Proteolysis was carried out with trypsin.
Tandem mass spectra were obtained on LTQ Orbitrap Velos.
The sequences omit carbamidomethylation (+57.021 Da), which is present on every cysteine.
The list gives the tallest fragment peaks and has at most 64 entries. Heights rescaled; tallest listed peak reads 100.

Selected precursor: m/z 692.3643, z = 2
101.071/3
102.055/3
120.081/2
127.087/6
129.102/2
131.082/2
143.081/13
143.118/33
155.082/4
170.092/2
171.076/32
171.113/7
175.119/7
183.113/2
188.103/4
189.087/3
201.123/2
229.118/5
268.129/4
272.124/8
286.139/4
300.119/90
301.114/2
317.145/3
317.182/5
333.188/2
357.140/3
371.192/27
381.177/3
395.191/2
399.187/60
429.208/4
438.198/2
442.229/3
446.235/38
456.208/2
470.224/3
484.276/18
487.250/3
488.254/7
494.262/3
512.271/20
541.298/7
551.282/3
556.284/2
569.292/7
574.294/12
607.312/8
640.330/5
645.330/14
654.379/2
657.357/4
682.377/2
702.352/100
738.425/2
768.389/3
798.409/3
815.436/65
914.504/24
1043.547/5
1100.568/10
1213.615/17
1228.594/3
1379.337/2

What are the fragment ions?
ion	m/z
y7	702.352
int P[Oxidation]GE	300.119
y8	815.436
int P[Oxidation]GEV	399.187
y4	446.235
a2	143.118
int P[Oxidation]G	171.076
y9	914.504
int P[Oxidation]GEVL	512.271
y12	1213.615
y6	645.330
int P[Oxidation]G-CO	143.081
y5	574.294
y11	1100.568
int P[Oxidation]GT	272.124
y12++	607.312
b6	569.292
y1	175.119
a6	541.298
b2	171.113
y10	1043.547
int EV	229.118
y4-NH3	429.208
int GEV-H2O	268.129
int GEV	286.139
b5	470.224
immonium Q	101.071
a5	442.229
b6-H2O	551.282
immonium E	102.055
y8-NH3	798.409
b7	682.377
a7	654.379
int EV-CO	201.123
y5-H2O	556.284
y3	333.188

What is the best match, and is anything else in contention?
GIP[Oxidation]GEVLGAQP[Oxidation]GTR - probable

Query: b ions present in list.
b2, b5, b6 and b7.